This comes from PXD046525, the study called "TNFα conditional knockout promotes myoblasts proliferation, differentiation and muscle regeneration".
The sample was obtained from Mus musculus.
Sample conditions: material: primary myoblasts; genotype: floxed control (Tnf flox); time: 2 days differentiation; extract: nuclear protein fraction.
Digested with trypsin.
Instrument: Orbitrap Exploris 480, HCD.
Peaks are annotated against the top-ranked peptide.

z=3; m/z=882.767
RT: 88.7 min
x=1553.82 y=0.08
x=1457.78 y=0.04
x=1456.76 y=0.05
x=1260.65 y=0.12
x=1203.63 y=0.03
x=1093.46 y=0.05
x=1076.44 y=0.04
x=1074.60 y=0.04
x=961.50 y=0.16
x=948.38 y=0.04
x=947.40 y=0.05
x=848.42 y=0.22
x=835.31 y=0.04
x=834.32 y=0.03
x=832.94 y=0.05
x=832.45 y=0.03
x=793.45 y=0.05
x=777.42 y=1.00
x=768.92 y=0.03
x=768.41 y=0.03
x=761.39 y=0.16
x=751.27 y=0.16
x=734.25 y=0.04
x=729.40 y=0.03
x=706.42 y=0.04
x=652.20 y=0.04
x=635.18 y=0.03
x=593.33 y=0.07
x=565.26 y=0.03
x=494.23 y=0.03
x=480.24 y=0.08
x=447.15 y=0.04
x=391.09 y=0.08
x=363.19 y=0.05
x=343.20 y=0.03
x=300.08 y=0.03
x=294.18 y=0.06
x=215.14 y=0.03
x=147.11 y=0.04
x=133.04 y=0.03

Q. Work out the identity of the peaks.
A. 147.11 [y1 +K] | 363.19 [y3 +SE] | 494.23 [y4 +M] | 565.26 [y5 +A] | 761.39 [y7 +PV] | 848.42 [y8 +S] | 961.50 [y9 +L] | 1074.60 [y10 +L] | 1203.63 [y11 +E] | 1260.65 [y12 +G] | 1456.76 [y14 +PV] | 1553.82 [y15 +P] | 777.42 [y15^2+] | 391.09 [b3 +DDC[+57.0215]] | 652.20 [b5 +FN] | 751.27 [b6 +V] | 1093.46 [b9 +TLQ] | 768.41 [y15-18^2+] | 832.45 [y16-18^2+] | 832.94 [y16-17^2+] | 635.18 [b5-17] | 734.25 [b6-17] | 834.32 [b7-18] | 947.40 [b8-18] | 948.38 [b8-17] | 1076.44 [b9-17] | 215.14 [internal-TL] | 294.18 [internal-PPV] | 343.20 [internal-TLQ] | 480.24 [internal-PPVGE] | 593.33 [internal-PPVGEL] | 133.04 [immonium C(cam)]

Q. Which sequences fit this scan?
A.
* DDC[+57.0215]FNVTLQPPVGELLSPVAMSEK | 99%

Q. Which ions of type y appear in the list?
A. y1, y3, y4, y5, y7, y8, y9, y10, y11, y12, y14 and y15.

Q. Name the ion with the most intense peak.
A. The peak at m/z 777.42 is assigned to y15^2+, which represents the last 15 residues (PPVGELLSPVAMSEK), charge 2+.

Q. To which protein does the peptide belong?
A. AP-3 complex subunit beta-1 (Ap3b1, Q9Z1T1), residues 979 to 1002.